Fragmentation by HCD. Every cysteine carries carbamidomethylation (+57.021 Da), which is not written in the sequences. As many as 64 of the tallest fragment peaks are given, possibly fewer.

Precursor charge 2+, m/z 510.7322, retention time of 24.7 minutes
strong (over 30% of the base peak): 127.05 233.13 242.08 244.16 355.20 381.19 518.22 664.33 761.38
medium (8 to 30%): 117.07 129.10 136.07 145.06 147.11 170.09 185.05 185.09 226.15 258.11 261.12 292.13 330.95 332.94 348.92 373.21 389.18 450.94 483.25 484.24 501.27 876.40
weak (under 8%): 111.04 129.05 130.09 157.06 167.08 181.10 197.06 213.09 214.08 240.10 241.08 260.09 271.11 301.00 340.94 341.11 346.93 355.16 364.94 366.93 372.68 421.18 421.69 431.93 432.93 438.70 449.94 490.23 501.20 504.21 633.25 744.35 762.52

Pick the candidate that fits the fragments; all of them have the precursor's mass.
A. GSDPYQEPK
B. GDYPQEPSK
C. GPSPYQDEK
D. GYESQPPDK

The answer is GSDPYQEPK, option A. Matched b and y ions per candidate: 11 for A, 1 for B, 1 for C and 1 for D.

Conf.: almost certain
Assignments: 117.07 = a2 | 127.05 = b2-H2O | 129.10 = y1-H2O | 130.09 = y1-NH3 | 136.07 = imm. Y | 145.06 = b2 | 147.11 = y1 | 185.09 = internal DP-CO | 213.09 = internal DP | 226.15 = y2-H2O | 233.13 = internal PY-CO | 240.10 = internal QE-H2O | 242.08 = b3-H2O | 244.16 = y2 | 258.11 = internal QE | 260.09 = b3 | 261.12 = internal PY | 292.13 = internal YQ | 355.20 = y3-H2O | 372.68 = y6-NH3++ | 373.21 = y3 | 381.19 = y6++ | 389.18 = internal PYQ | 438.70 = y7++ | 483.25 = y4-H2O | 484.24 = y4-NH3 | 501.27 = y4 | 504.21 = internal DPYQ | 518.22 = internal PYQE | 664.33 = y5 | 744.35 = y6-NH3 | 761.38 = y6 | 876.40 = y7